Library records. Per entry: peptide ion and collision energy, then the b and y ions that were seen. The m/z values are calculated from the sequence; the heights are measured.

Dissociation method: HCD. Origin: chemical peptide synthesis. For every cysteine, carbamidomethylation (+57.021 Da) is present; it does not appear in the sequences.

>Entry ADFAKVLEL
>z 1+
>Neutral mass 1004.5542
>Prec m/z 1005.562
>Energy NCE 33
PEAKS
1) 187.0713|4.0% <b_2>
2) 261.1445|1.0% <y_2>
3) 334.1397|100.0% <b_3>
4) 374.2286|1.0% <y_3>
5) 405.1768|60.0% <b_4>
6) 533.2719|19.0% <b_5>
7) 601.3920|8.0% <y_5>
8) 632.3402|79.0% <b_6>
9) 672.4291|2.0% <y_6>
10) 745.4243|20.0% <b_7>
11) 819.4974|1.0% <y_7>
12) 874.4669|7.0% <b_8>

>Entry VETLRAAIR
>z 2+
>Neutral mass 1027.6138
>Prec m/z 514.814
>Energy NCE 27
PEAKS
1) 175.1190|74.0% <y_1>
2) 229.1183|30.0% <b_2>
3) 288.2030|4.0% <y_2>
4) 330.1660|8.0% <b_3>
5) 350.2348|5.0% <y_6++>
6) 359.2401|3.0% <y_3>
7) 371.2163|2.0% <b_7++>
8) 400.7587|100.0% <y_7++>
9) 427.7584|2.0% <b_8++>
10) 430.2773|14.0% <y_4>
11) 465.2800|3.0% <y_8++>
12) 599.3511|6.0% <b_5>
13) 670.3882|2.0% <b_6>
14) 741.4254|8.0% <b_7>
15) 854.5094|31.0% <b_8>

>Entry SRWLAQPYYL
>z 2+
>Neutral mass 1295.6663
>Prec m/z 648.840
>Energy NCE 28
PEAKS
1) 132.1019|6.0% <y_1>
2) 244.1404|5.0% <b_2>
3) 295.1652|41.0% <y_2>
4) 371.7034|11.0% <b_6++>
5) 420.2298|23.0% <b_7++>
6) 501.7614|8.0% <b_8++>
7) 543.3038|7.0% <b_4>
8) 555.2813|19.0% <y_4>
9) 583.2931|7.0% <b_9++>
10) 614.3409|11.0% <b_5>
11) 742.3995|100.0% <b_6>
12) 839.4523|4.0% <b_7>
13) 1002.5156|74.0% <b_8>
14) 1165.5789|11.0% <b_9>

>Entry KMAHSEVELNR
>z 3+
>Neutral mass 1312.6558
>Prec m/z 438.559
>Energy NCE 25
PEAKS
1) 175.1190|9.0% <y_1>
2) 201.6266|3.0% <y_3++>
3) 234.6230|10.0% <b_4++>
4) 278.1390|9.0% <b_5++>
5) 289.1619|16.0% <y_2>
6) 315.6821|11.0% <y_5++>
7) 331.1798|3.0% <b_3>
8) 342.6603|38.0% <b_6++>
9) 392.1945|19.0% <b_7++>
10) 402.2459|55.0% <y_3>
11) 423.7194|6.0% <y_7++>
12) 456.7158|10.0% <b_8++>
13) 468.2387|23.0% <b_4>
14) 492.2489|30.0% <y_8++>
15) 527.7675|23.0% <y_9++>
16) 531.2885|100.0% <y_4>
17) 555.2708|3.0% <b_5>
18) 570.2793|2.0% <b_10++>
19) 593.2877|91.0% <y_10++>
20) 630.3569|83.0% <y_5>
21) 684.3134|13.0% <b_6>
22) 759.3995|20.0% <y_6>
23) 783.3818|3.0% <b_7>
24) 846.4316|25.0% <y_7>
25) 912.4244|2.0% <b_8>
26) 983.4905|1.0% <y_8>

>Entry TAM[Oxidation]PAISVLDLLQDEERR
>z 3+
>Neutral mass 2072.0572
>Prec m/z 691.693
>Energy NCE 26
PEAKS
1) 173.0921|4.0% <b_2>
2) 320.1275|8.0% <b_3>
3) 589.3052|1.0% <y_4>
4) 693.3728|2.0% <y_11++>
5) 736.8888|8.0% <y_12++>
6) 793.4308|5.0% <y_13++>
7) 828.9494|4.0% <y_14++>
8) 877.4758|100.0% <y_15++>
9) 950.9935|10.0% <y_16++>

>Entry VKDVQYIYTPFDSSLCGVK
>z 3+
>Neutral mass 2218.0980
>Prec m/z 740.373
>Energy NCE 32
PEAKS
1) 147.1128|14.0% <y_1>
2) 228.1707|9.0% <b_2>
3) 246.1812|3.0% <y_2>
4) 285.6659|2.0% <b_5++>
5) 303.2027|14.0% <y_3>
6) 343.1976|8.0% <b_3>
7) 367.1976|7.0% <b_6++>
8) 423.7396|4.0% <b_7++>
9) 442.2660|5.0% <b_4>
10) 463.2333|32.0% <y_4>
11) 505.2713|2.0% <b_8++>
12) 506.7420|2.0% <y_9++>
13) 555.2684|92.0% <y_10++>
14) 570.3246|14.0% <b_5>
15) 576.3174|14.0% <y_5>
16) 605.7922|14.0% <y_11++>
17) 663.3494|19.0% <y_6>
18) 733.3879|49.0% <b_6>
19) 750.3815|48.0% <y_7>
20) 846.4720|45.0% <b_7>
21) 865.4084|82.0% <y_8>
22) 1009.5353|20.0% <b_8>
23) 1012.4768|50.0% <y_9>
24) 1109.5295|100.0% <y_10>
25) 1210.5773|12.0% <y_11>
26) 1373.6406|6.0% <y_12>
27) 1469.7311|1.0% <b_12>

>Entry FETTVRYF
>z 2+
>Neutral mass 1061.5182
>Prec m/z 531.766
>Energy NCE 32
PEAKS
1) 166.0863|44.0% <y_1>
2) 277.1183|24.0% <b_2>
3) 329.1496|2.0% <y_2>
4) 378.1660|3.0% <b_3>
5) 485.2507|8.0% <y_3>
6) 584.3191|14.0% <y_4>
7) 685.3668|23.0% <y_5>
8) 786.4145|100.0% <y_6>
9) 897.4465|13.0% <b_7>
10) 915.4570|21.0% <y_7>

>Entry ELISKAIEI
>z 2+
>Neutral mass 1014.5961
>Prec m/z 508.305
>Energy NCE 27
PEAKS
1) 132.1019|63.0% <y_1>
2) 243.1339|100.0% <b_2>
3) 261.1445|10.0% <y_2>
4) 321.6947|5.0% <b_6++>
5) 356.2180|3.0% <b_3>
6) 374.2286|1.0% <y_3>
7) 378.2367|1.0% <b_7++>
8) 387.2420|7.0% <y_7++>
9) 443.2500|3.0% <b_4>
10) 445.2657|1.0% <y_4>
11) 571.3450|3.0% <b_5>
12) 573.3607|12.0% <y_5>
13) 642.3821|37.0% <b_6>
14) 660.3926|78.0% <y_6>
15) 755.4662|14.0% <b_7>
16) 773.4767|59.0% <y_7>
17) 884.5088|12.0% <b_8>
18) 886.5608|2.0% <y_8>

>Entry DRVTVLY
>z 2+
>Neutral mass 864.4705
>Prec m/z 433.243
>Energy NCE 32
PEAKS
1) 182.0812|76.0% <y_1>
2) 272.1353|7.0% <b_2>
3) 295.1652|11.0% <y_2>
4) 371.2037|2.0% <b_3>
5) 472.2514|26.0% <b_4>
6) 571.3198|100.0% <b_5>
7) 684.4039|51.0% <b_6>